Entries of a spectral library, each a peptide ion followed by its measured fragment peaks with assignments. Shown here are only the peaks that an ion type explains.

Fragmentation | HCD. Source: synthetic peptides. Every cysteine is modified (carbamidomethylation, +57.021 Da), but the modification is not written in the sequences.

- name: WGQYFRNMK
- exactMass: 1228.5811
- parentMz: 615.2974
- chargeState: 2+
ProductMz,I [%],annotation
101.070,6,imm(Q)
120.080,3,imm(F)
129.102,21,y1-18
130.085,7,y1-17
136.075,4,imm(Y)
147.113,16,y1
159.092,34,imm(W)
244.105,9,b2
355.137,3,b3-17
372.165,14,b3
392.190,4,y3
468.207,3,b7-17^2
476.727,3,b7^2
485.229,8,y7-17^2
493.747,20,y7^2
522.256,29,y8^2
548.290,5,y4
606.289,23,precursor-18^2
606.785,100,precursor-17^2
678.330,4,y5-17
695.367,19,y5
838.386,3,b6
858.426,33,y6
952.432,6,b7
969.449,3,y7-17
986.484,10,y7
1026.470,6,y8-17
1043.511,26,y8
1083.480,16,b8
Probability correct: 99%

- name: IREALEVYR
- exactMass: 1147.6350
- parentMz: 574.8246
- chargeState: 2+
ProductMz,I [%],annotation
112.087,9,imm(R-17)
136.076,46,imm(Y)
158.092,17,y1-17
175.119,77,y1
235.143,7,internal-VY-28
253.166,55,b2-17
263.139,4,internal-VY
270.192,13,b2
321.156,29,y2-17
338.182,8,y2
371.240,6,a3
382.207,13,b3-17
399.238,7,b3
420.224,4,y3-17
437.250,31,y3
443.213,5,internal-EALE
453.245,10,b4-17
470.272,7,b4
509.769,15,y8-17^2
518.283,21,y8^2
555.361,6,a5
565.822,7,precursor-18^2
583.358,16,b5
679.378,17,y5
684.404,19,a6
695.372,5,b6-17
712.399,100,b6
750.414,39,y6
783.471,19,a7
811.467,45,b7
861.445,9,y7-18
879.456,80,y7
946.536,26,a8
974.529,16,b8
1018.529,35,y8-17
Probability correct: 99%

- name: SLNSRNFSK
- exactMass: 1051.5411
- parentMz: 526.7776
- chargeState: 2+
ProductMz,I [%],annotation
112.087,7,imm(R-17)
120.081,47,imm(F)
129.102,92,y1-18
129.113,4,imm(R)
130.087,33,y1-17
147.113,39,y1
173.128,100,a2
201.123,17,b2
207.113,43,internal-FS-28
216.134,8,y2-18
234.145,14,y2
235.107,20,internal-FS
426.720,7,y7^2
483.266,8,y8^2
558.300,6,b5
655.314,4,b6-17
672.347,11,b6
738.388,16,y6
791.414,14,a7
819.406,9,b7
834.422,7,y7-18
835.409,18,y7-17
852.433,52,y7
906.446,7,b8
Probability correct: 99%

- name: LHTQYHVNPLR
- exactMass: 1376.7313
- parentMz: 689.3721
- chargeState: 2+
ProductMz,I [%],annotation
110.071,68,imm(H)
136.076,7,imm(Y)
175.119,36,y1
211.144,6,internal-PL
212.103,6,internal-NP
223.157,24,a2
239.114,13,internal-HT
251.150,100,b2
334.188,8,b3-18
352.198,14,b3
368.227,12,y3-17
385.256,20,y3
499.300,22,y4
564.299,7,y9^2
598.368,24,y5
623.829,19,y10-18^2
735.435,32,y6
898.487,41,y7
1009.514,13,y8-17
1026.540,33,y8
1109.583,7,y9-18
1110.576,9,y9-17
1127.595,61,y9
Probability correct: 99%